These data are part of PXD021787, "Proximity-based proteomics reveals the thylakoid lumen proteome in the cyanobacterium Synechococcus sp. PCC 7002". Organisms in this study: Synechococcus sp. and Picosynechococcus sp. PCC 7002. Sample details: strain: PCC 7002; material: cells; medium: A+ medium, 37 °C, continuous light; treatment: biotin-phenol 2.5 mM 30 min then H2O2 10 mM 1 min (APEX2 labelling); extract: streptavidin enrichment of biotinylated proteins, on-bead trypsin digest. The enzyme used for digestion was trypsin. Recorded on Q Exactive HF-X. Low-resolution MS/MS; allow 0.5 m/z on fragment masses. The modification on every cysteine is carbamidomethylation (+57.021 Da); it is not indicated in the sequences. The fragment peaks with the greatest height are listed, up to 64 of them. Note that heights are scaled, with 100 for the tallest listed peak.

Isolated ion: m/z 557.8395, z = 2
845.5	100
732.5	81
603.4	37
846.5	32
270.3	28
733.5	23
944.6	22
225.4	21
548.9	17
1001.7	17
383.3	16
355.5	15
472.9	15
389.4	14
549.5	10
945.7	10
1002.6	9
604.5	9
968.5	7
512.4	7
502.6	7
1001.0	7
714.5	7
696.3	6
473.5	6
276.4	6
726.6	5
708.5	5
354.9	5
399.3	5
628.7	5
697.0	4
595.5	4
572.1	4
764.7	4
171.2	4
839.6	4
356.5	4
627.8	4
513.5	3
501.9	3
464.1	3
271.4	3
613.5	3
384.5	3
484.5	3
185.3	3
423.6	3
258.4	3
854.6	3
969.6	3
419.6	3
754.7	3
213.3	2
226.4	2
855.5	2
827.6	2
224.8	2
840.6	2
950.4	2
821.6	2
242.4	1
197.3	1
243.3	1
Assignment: IGVIETLLEK
Conf.: very high
Also possible: n/a
PTMs: none
Elemental formula: C51H91N11O16
Mass error: -0.1 ppm
Intensity explained: 80%
Bond coverage: 9 of 9
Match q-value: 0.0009
Source protein: Phosphoglycerate kinase (pgk, B1XNQ1)
Protein positions: 207-216
Precursor neutral mass: 1113.664 Da
Order not shown by the fragments: none
Peak identities:
845.5	100 = y7
732.5	81 = y6
603.4	37 = y5
846.5	32 = y7 iso1
270.3	28 = b3
733.5	23 = y6 iso1
944.6	22 = y8
225.4	21 = none
548.9	17 = parent-H2O++
1001.7	17 = y9
383.3	16 = b4
355.5	15 = a4
472.9	15 = y8++
389.4	14 = y3
549.5	10 = none
945.7	10 = y8 iso1
1002.6	9 = y9 iso1
604.5	9 = y5 iso1
968.5	7 = b9
512.4	7 = b5
502.6	7 = y4
1001.0	7 = none
714.5	7 = y6-H2O
696.3	6 = none
473.5	6 = none
276.4	6 = y2
726.6	5 = b7
708.5	5 = b7-H2O
354.9	5 = none
399.3	5 = none
628.7	5 = none
697.0	4 = none
595.5	4 = b6-H2O
572.1	4 = none
764.7	4 = none
171.2	4 = b2
839.6	4 = b8
356.5	4 = none
627.8	4 = none
513.5	3 = none
501.9	3 = none
464.1	3 = none
271.4	3 = none
613.5	3 = b6
384.5	3 = b4 iso1
484.5	3 = none
185.3	3 = none
423.6	3 = none
258.4	3 = none
854.6	3 = none
969.6	3 = b9 iso1
419.6	3 = none
754.7	3 = none
213.3	2 = none
226.4	2 = none
855.5	2 = none
827.6	2 = y7-H2O
224.8	2 = none
840.6	2 = b8 iso1
950.4	2 = none
821.6	2 = b8-H2O
242.4	1 = a3
197.3	1 = none
243.3	1 = none